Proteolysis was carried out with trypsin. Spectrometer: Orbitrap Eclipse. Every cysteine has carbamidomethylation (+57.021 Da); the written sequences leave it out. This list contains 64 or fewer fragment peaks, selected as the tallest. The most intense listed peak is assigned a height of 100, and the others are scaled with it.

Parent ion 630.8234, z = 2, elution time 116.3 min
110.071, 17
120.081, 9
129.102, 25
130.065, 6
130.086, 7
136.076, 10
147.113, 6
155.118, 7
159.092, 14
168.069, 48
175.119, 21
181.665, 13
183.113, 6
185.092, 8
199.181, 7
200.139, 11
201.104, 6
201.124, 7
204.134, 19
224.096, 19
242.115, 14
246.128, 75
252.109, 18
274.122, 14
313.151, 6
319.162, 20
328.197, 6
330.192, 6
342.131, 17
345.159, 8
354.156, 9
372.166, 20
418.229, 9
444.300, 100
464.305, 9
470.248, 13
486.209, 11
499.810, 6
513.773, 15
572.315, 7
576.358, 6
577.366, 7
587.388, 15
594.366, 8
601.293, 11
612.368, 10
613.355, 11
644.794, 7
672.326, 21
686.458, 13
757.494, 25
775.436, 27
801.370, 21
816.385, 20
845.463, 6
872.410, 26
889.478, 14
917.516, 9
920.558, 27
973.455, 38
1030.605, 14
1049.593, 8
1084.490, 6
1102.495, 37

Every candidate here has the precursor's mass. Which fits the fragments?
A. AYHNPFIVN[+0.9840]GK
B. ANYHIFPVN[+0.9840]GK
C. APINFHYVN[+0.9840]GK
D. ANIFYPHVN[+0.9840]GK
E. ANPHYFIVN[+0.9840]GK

A fits best. How many b and y ions match? 9 for A, 6 for B, 4 for C, 4 for D and 4 for E.

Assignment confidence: 99%
Fragment ions: y(7) at 775.436, y(1)-H2O at 129.102, y(3) at 319.162, b(3) at 372.166, y(2) at 204.134, imm H at 110.071, y(9)^2 at 513.773, y(8) at 889.478, b(4) at 486.209, imm Y at 136.076, y(4) at 418.229, imm F at 120.081, b(3)-H2O at 354.156, y(1)-NH3 at 130.086, y(1) at 147.113